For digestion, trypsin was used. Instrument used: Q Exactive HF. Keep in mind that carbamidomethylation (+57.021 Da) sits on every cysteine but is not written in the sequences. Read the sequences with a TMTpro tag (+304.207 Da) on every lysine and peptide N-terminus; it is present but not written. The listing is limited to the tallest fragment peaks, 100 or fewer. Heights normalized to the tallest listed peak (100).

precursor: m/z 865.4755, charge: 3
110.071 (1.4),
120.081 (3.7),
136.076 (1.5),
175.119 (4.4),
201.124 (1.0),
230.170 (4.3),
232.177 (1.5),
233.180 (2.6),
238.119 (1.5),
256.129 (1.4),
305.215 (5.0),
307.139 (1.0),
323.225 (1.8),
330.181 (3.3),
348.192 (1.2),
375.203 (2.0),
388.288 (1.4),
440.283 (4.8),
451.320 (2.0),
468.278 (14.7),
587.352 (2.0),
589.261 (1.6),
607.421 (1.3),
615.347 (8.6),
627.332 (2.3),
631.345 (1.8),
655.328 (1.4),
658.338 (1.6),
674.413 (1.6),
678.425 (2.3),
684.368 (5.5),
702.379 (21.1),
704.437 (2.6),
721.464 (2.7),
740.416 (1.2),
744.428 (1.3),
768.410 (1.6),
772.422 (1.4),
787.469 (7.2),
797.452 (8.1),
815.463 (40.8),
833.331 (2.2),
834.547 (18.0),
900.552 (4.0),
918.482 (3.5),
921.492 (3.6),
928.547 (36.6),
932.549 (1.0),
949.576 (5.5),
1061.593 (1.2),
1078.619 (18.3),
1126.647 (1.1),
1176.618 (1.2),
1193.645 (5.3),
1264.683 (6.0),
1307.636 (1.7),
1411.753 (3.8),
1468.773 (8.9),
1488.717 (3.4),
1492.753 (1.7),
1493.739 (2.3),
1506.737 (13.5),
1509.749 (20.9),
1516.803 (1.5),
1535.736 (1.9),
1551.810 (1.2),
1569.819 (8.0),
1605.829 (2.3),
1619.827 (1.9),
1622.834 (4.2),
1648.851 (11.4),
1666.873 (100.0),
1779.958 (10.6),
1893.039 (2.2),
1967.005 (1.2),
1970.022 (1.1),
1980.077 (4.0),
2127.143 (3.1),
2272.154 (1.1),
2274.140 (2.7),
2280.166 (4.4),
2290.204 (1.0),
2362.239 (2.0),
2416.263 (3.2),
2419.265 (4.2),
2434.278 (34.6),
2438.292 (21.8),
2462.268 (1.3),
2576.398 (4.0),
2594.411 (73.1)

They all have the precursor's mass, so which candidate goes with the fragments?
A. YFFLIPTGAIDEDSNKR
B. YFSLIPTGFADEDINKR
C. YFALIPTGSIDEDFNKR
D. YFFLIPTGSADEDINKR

Choose B, YFSLIPTGFADEDINKR. b and y ions matched in the spectrum: 7 for A, 23 for B, 7 for C and 13 for D.

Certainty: very high
What each peak is: 1666.873 y12, 2594.411 precursor, 815.463 b4, 928.547 b5, 702.379 b3, 1078.619 y6, 834.547 y4, 468.278 b1, 1648.851 y12-H2O, 1779.958 y13, 1468.773 y10, 615.347 b2, 797.452 b4-H2O, 1569.819 y11, 787.469 a4, 1264.683 y8, 949.576 y5, 684.368 b3-H2O, 1193.645 y7, 305.215 cleaved tag, 440.283 a1, 175.119 y1, 900.552 a5, 1980.077 y15, 1411.753 y9, 120.081 F immonium, 330.181 internal-FSL-H2O, 2127.143 y16, 721.464 y3, 704.437 y3-NH3, 1893.039 y14, 587.352 a2, 589.261 internal-PTGFAD, 136.076 Y immonium, 1516.803 b11, 238.119 internal-PTG-H2O, 256.129 internal-PTG, 607.421 y2, 1551.810 y11-H2O, 1176.618 y7-NH3, 348.192 internal-FSL, 1061.593 y6-NH3, 1126.647 b7, 932.549 y5-NH3, 201.124 internal-SL